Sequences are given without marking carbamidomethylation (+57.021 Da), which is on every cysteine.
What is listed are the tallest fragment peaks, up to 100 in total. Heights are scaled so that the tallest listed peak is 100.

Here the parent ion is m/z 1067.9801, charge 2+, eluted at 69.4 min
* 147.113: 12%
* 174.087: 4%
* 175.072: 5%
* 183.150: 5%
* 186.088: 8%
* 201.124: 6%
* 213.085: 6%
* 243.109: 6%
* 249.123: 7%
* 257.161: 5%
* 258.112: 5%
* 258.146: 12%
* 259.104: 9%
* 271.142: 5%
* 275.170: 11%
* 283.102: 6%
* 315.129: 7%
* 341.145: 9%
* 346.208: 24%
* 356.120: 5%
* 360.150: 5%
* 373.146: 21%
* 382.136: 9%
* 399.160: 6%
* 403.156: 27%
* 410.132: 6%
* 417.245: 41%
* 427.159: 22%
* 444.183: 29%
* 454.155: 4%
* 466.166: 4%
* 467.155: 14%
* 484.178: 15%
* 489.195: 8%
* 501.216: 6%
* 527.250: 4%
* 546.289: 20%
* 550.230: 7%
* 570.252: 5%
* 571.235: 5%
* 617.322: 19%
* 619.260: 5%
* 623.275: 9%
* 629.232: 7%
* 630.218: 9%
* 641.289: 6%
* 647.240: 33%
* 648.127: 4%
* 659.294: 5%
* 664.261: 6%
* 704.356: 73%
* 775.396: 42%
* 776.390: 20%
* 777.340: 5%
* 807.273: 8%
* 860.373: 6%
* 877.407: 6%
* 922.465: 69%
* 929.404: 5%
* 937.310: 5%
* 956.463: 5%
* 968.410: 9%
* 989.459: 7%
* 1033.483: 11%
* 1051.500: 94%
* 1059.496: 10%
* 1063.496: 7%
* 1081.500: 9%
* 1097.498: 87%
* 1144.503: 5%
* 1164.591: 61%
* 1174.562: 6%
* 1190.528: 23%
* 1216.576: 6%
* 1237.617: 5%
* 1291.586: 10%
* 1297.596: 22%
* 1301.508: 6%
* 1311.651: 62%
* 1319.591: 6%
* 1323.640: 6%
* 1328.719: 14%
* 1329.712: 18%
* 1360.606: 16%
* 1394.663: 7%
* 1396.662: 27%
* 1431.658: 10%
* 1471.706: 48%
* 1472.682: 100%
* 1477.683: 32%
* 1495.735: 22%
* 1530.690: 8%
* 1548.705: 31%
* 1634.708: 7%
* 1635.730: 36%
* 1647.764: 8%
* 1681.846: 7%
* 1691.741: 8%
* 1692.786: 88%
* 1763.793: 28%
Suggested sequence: NSGNAGYCFIEFASAEAAQK (prob. 99%)
Mass error: +1.4 ppm
Intensity explained: 46%
Source protein: RRM domain-containing protein (SMACR_01453, A0A8S8ZVD5)
Position in protein: 80-99
Observed mass: 2133.946 Da
Assigned peaks: 1051.50 -> y10, 704.36 -> y7, 922.47 -> y9, 1311.65 -> y12, 1164.59 -> y11, 1471.71 -> y13, 775.40 -> y8, 417.25 -> y4, 647.24 -> b7-NH3, 444.18 -> b5, 346.21 -> y3, 427.16 -> b5-NH3, 373.15 -> b4, 546.29 -> y5, 617.32 -> y6, 484.18 -> b6-NH3, 147.11 -> y1, 258.15 -> y2-NH3, 1033.48 -> y10-H2O, 275.17 -> y2, 259.10 -> b3, 807.27 -> b8-NH3, 1691.74 -> y15, 186.09 -> internal NA, 550.23 -> internal CFIE, 664.26 -> b7, 243.11 -> internal GNA, 356.12 -> b4-NH3, 271.14 -> internal AAQ, 257.16 -> y2-H2O, 174.09 -> a2

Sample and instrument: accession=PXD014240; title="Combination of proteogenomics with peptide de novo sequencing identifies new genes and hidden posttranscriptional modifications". The sample is from Sordaria macrospora. Sample conditions: strain: R19027 (wild type); genotype: wild type; genome: PRJNA391581; material: mycelium; time: 7 days; medium: BMM liquid medium; method: trypsin digestion, pH 8. Digestion protease: trypsin.